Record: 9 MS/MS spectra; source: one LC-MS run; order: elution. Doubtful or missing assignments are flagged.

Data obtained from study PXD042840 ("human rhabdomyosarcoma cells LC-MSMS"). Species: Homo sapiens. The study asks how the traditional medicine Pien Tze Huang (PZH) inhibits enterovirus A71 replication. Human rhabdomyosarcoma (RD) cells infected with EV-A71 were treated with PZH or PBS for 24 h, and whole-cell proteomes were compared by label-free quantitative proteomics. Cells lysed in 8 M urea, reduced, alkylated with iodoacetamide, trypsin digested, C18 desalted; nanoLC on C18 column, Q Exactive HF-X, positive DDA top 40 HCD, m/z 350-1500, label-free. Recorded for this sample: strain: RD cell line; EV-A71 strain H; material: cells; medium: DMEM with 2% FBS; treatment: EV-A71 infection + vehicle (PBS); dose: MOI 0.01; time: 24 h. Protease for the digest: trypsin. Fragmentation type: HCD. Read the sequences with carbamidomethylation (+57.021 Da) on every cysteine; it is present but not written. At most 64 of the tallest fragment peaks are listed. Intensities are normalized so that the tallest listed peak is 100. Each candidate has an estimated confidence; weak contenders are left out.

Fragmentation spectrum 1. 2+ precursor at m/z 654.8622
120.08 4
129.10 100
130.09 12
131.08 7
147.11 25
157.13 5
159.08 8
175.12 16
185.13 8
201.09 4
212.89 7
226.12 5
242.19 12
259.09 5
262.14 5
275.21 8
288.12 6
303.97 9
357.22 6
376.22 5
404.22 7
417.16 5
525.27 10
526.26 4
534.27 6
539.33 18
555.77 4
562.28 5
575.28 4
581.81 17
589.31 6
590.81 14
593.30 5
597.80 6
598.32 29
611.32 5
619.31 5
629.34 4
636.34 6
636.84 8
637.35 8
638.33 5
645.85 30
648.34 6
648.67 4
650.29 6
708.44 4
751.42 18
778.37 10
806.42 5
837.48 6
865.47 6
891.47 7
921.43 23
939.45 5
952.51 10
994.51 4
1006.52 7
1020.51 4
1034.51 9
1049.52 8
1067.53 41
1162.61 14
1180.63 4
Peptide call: LKDDEVAQLKK, carrying a sodium ion in place of a proton (+21.982 Da) at an undetermined site
Confidence: 90%
Not ruled out: -
Identified fragments: 147.11 y1 | 275.21 y2 | 837.48 y7 | 952.51 y8 | 1067.53 y9 | 534.27 y9 2+ | 598.32 y10 2+ | 242.19 b2 | 357.22 b3 | 921.43 b8 | 1034.51 b9 | 1162.61 b10 | 581.81 b10 2+ | 129.10 y1-H2O | 130.09 y1-NH3 | 1049.52 y9-H2O | 525.27 y9-H2O 2+ | 589.31 y10-H2O 2+ | 1006.52 a9 | 645.85 precursor-H2O 2+

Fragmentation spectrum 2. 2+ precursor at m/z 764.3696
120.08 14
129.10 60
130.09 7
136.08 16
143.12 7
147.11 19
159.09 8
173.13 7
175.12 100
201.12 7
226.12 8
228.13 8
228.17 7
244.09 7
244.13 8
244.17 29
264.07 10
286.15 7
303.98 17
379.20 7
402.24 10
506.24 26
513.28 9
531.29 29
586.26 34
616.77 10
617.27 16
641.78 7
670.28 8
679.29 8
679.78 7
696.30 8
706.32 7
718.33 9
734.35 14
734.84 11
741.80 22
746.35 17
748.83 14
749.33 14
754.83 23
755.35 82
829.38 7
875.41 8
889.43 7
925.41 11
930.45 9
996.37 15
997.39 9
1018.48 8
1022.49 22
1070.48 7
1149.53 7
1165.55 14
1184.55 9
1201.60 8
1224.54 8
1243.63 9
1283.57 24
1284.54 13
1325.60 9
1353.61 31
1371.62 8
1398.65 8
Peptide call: VKEGMNIVEAMER with a sodium ion in place of a proton (+21.982 Da); the site is not settled
Confidence: 40%
Not ruled out: -
Identified fragments: 175.12 y1 | 506.24 y4 | 734.35 y6 | 1149.53 y10 | 228.17 b2 | 379.20 b3 | 1022.49 b9 | 1353.61 b12 | 286.15 y2-H2O | 617.27 y5-H2O | 641.78 y11-H2O 2+ | 706.32 y12-NH3 2+ | 755.35 precursor-H2O 2+

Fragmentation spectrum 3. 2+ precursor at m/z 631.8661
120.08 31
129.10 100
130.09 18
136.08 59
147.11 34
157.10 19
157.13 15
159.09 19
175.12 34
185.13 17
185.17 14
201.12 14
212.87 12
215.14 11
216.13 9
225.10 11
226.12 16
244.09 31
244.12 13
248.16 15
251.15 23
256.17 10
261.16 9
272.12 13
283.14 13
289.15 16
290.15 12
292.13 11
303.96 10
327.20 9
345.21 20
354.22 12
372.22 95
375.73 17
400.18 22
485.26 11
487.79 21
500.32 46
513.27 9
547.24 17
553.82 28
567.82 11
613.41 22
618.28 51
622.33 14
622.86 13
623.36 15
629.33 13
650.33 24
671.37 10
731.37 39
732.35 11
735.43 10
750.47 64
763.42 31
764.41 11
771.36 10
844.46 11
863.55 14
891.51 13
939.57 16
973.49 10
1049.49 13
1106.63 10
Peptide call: GVDQIHIKPGAK
Confidence: 99%
Not ruled out: -
Cleavages seen: 8 of 11
Identified fragments: 147.11 y1 | 372.22 y4 | 500.32 y5 | 750.47 y7 | 375.73 y7 2+ | 863.55 y8 | 1106.63 y10 | 553.82 y10 2+ | 157.10 b2 | 272.12 b3 | 400.18 b4 | 513.27 b5 | 650.33 b6 | 763.42 b7 | 891.51 b8 | 130.09 y1-NH3 | 201.12 y2-NH3 | 354.22 y4-H2O | 487.79 y9-NH3 2+ | 129.10 a2 | 244.12 a3 | 622.33 a6 | 622.86 precursor-H2O 2+ | 623.36 precursor-NH3 2+ | 226.12 int PGA | 244.09 int DQ | 251.15 int IH

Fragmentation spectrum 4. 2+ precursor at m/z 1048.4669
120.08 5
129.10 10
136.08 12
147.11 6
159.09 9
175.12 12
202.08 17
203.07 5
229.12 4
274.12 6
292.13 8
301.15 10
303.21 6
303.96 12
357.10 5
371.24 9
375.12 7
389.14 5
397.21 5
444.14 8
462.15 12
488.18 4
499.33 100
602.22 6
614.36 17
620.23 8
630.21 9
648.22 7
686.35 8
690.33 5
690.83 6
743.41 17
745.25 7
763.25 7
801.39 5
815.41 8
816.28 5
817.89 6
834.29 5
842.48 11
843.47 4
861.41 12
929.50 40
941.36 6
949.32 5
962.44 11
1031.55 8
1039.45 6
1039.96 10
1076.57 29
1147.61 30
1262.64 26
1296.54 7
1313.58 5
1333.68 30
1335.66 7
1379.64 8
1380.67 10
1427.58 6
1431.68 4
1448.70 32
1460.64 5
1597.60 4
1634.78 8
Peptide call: GDSDSWDADAFSVEDPVRK
Confidence: 99%
Not ruled out: -
Cleavages seen: 15 of 18
Identified fragments: 147.11 y1 | 303.21 y2 | 499.33 y4 | 614.36 y5 | 743.41 y6 | 842.48 y7 | 929.50 y8 | 1076.57 y9 | 1147.61 y10 | 1262.64 y11 | 1333.68 y12 | 1448.70 y13 | 1634.78 y14 | 817.89 y14 2+ | 861.41 y15 2+ | 962.44 y17 2+ | 375.12 b4 | 462.15 b5 | 648.22 b6 | 763.25 b7 | 834.29 b8 | 949.32 b9 | 1597.60 b15 | 129.10 y1-H2O | 1431.68 y13-NH3 | 357.10 b4-H2O | 444.14 b5-H2O | 630.21 b6-H2O | 745.25 b7-H2O | 816.28 b8-H2O | 620.23 a6 | 1039.45 precursor-H2O 2+ | 1039.96 precursor-NH3 2+ | 203.07 int DS | 229.12 int VE | 274.12 int SW | 389.14 int DSW | 488.18 int WDAD | 120.08 F immonium | 159.09 W immonium

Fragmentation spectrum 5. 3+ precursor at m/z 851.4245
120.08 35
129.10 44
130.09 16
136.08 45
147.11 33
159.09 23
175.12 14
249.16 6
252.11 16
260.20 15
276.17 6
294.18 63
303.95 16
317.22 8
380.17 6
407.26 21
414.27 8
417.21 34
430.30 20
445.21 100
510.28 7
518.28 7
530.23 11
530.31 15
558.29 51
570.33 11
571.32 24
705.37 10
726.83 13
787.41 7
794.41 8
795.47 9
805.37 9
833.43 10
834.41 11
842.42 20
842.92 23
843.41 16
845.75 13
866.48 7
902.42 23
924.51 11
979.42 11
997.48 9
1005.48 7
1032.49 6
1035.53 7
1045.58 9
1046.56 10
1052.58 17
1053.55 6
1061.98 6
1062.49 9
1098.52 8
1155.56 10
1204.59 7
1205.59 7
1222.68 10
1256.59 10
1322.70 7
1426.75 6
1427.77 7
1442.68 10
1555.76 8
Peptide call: KNNFSDTGN[+0.9840]FGFGIQEHIDLGIK
Confidence: 70%
Not ruled out: KNN[+0.9840]FSDTGNFGFGIQEHIDLGIK (15%); KN[+0.9840]NFSDTGNFGFGIQEHIDLGIK (5%)
Identified fragments for the first candidate: 147.11 y1 | 260.20 y2 | 317.22 y3 | 430.30 y4 | 795.47 y7 | 924.51 y8 | 1052.58 y9 | 1222.68 y11 | 1426.75 y13 | 787.41 y14 2+ | 1098.52 y20 2+ | 1155.56 y21 2+ | 979.42 b9 | 1061.98 b19 2+ | 129.10 y1-H2O | 130.09 y1-NH3 | 1035.53 y9-NH3 | 518.28 y9-NH3 2+ | 705.37 y13-NH3 2+ | 845.75 precursor-NH3 3+ | 120.08 F immonium | 1427.77 y13 M+1

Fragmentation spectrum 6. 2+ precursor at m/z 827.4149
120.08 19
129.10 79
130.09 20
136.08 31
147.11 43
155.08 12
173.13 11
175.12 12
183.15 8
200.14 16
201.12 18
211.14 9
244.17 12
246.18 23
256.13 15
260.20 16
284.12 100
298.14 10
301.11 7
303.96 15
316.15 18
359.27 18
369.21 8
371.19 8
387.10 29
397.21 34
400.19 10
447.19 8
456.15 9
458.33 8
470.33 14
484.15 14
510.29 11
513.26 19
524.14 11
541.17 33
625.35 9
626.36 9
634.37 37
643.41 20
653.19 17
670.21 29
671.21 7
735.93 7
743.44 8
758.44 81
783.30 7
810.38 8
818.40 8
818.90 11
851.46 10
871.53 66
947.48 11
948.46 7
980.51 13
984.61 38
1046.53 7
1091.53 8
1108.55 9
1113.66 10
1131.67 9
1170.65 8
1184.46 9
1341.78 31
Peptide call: LSDMVQEHDEPILK
Confidence: 99%
Not ruled out: -
Cleavages seen: 8 of 13
Identified fragments: 147.11 y1 | 260.20 y2 | 470.33 y4 | 851.46 y7 | 980.51 y8 | 201.12 b2 | 316.15 b3 | 447.19 b4 | 129.10 y1-H2O | 130.09 y1-NH3 | 298.14 b3-H2O | 173.13 a2 | 818.40 precursor-H2O 2+ | 818.90 precursor-NH3 2+

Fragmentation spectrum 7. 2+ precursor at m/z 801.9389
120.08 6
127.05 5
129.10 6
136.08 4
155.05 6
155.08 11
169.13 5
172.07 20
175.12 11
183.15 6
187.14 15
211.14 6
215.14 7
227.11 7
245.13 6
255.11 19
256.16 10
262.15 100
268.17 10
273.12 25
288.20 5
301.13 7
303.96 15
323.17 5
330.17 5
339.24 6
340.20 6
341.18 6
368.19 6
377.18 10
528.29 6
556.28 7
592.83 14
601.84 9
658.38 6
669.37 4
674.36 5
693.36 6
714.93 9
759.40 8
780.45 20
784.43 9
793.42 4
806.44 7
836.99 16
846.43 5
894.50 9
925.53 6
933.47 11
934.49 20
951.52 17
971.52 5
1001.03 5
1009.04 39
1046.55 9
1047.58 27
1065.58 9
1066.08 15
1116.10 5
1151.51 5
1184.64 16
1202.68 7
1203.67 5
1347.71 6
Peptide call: AAIYHLQLFEELR
Confidence: 99%
Not ruled out: -
Cleavages seen: 8 of 12
Identified fragments: 175.12 y1 | 288.20 y2 | 693.36 y5 | 806.44 y6 | 934.49 y7 | 1047.58 y8 | 1184.64 y9 | 592.83 y9 2+ | 1347.71 y10 | 674.36 y10 2+ | 256.16 b3 | 556.28 b5 | 669.37 b6 | 528.29 a5 | 793.42 precursor-NH3 2+ | 120.08 F immonium | 136.08 Y immonium

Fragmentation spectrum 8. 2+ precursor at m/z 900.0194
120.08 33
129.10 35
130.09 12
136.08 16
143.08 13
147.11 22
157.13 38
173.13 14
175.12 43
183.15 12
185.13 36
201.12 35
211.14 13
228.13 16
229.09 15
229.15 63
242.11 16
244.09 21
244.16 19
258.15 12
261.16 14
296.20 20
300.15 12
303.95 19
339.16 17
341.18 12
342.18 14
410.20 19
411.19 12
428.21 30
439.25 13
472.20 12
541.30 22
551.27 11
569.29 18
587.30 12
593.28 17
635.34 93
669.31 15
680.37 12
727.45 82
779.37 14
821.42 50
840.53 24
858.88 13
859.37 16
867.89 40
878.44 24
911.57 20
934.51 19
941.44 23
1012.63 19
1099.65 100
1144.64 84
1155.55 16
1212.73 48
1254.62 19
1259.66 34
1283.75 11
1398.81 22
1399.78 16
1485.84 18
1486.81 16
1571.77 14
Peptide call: LSLSN[+0.9840]AISTALPLTQLR
Confidence: 99%
Not ruled out: -
Cleavages seen: 11 of 16
Identified fragments: 175.12 y1 | 727.45 y6 | 840.53 y7 | 911.57 y8 | 1012.63 y9 | 1099.65 y10 | 1212.73 y11 | 1283.75 y12 | 1398.81 y13 | 1485.84 y14 | 201.12 b2 | 587.30 b6 | 296.20 b3-H2O | 569.29 b6-H2O | 173.13 a2 | 300.15 int N[+0.9840]AI

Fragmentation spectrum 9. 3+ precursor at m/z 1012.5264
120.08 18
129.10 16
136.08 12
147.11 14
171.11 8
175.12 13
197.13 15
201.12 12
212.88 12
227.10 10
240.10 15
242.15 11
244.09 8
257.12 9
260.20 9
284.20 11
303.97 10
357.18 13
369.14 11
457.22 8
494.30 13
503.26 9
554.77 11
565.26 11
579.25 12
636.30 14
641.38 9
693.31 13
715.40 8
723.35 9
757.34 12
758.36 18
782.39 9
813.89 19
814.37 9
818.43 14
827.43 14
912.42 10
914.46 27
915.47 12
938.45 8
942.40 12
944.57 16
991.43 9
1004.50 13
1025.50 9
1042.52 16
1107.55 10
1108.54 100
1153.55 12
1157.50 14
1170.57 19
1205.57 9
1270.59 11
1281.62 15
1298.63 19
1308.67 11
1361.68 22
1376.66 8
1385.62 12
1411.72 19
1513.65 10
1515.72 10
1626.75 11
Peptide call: SLAEDFAEQPIKDAVITVPVFFN[+0.9840]QAER
Confidence: 85%
Not ruled out: -
Cleavages seen: 7 of 26
Identified fragments: 175.12 y1 | 503.26 y4 | 912.42 y7 | 1108.54 y9 | 554.77 y9 2+ | 201.12 b2 | 991.43 b9 | 1515.72 b14 | 758.36 b14 2+ | 284.20 int AVI | 120.08 F immonium